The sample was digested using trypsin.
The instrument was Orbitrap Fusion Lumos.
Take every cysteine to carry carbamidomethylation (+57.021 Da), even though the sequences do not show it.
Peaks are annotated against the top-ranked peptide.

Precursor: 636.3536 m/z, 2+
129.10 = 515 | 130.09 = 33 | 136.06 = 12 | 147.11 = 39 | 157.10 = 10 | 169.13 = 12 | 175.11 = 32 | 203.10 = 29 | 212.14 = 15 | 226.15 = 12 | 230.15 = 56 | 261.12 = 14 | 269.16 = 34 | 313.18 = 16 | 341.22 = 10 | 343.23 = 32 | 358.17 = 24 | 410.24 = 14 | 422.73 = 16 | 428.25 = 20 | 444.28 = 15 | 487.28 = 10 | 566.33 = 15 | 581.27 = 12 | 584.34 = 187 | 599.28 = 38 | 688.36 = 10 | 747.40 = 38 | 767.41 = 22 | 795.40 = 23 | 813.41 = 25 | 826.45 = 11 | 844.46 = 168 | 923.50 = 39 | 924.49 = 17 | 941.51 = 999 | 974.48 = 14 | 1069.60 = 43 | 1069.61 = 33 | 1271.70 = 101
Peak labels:
y1 +K: 147.11
y3 +PV: 343.23
y5 +GS: 487.28
y6 +P: 584.34
y7 +Y: 747.40
y8 +P: 844.46
y8++: 422.73
y9 +P: 941.51
y10 +K: 1069.61
b2 +TT: 203.10
b4 +KP: 428.25
b6 +PY: 688.36
y1-H2O: 129.10
y1-NH3: 130.09
y6-H2O: 566.33
y8-H2O: 826.45
y9-H2O: 923.50
b3-H2O: 313.18
b4-H2O: 410.24
b7-H2O: 767.41
a2: 175.11
p: 1271.70
internal-TK-H2O: 212.14
internal-KP: 226.15
internal-TK: 230.15
internal-PY: 261.12
internal-PPY: 358.17
internal-PPYPGS: 599.28
Rank 1: TTKPPYPGSPVK
Match confidence: 99%
Runners-up: none close
Elemental formula: C59H94N14O17
Calculated monoisotopic mass: 1270.6921 Da
Precursor error: +0.4 ppm
Intensity explained: 92%
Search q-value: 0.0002